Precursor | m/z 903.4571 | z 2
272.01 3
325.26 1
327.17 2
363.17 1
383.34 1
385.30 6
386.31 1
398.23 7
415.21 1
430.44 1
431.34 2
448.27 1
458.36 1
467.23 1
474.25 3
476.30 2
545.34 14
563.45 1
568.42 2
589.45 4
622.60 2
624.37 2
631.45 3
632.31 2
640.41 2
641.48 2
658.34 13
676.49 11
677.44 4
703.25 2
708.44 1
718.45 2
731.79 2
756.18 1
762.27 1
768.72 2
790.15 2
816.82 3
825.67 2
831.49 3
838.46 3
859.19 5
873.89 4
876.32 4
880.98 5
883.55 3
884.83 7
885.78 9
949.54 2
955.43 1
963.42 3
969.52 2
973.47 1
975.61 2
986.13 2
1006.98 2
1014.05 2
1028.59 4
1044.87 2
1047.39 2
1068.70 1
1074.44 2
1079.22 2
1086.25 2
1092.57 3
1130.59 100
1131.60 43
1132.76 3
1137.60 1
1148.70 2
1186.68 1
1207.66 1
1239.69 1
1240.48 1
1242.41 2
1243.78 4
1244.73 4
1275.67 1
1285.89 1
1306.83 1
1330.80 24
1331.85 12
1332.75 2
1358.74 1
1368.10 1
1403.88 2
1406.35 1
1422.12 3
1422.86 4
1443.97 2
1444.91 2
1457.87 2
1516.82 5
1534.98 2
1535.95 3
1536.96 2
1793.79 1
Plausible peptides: {"SGAFISLPEGEEGFLPR": "99%"}
Calculated monoisotopic mass: 1804.8996 Da
Precursor error: +0.0 ppm
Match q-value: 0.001
Peaks accounted for:
1130.59,y10+
1131.60,y10+ isotope
1330.80,y12+
545.34,b6-H2O+
658.34,b7-H2O+
1331.85,y12+ isotope
676.49,b7+
385.30,y3+
1516.82,b15-H2O+
589.45,y5+
677.44,b7+ isotope
1243.78,y11+
831.49,y15++
476.30,b5+
1534.98,b15+
1403.88,b14-H2O+
718.45,y6+
386.31,y3+ isotope

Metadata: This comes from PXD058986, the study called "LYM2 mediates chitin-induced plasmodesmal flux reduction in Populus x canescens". Organism of origin: Populus tremula x Populus alba. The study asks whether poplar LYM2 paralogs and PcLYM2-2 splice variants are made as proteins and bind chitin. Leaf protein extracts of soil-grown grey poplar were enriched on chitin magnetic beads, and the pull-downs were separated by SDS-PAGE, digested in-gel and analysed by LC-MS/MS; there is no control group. Recorded for this sample: strain: INRA 717-1B4; material: leaf; extract: chitin bead affinity pull-down, SDS-PAGE gel slice in-gel tryptic digest. Enzyme used for proteolysis: trypsin. MS instrument: LTQ Orbitrap Velos. Low-resolution MS/MS; allow 0.5 m/z on fragment masses.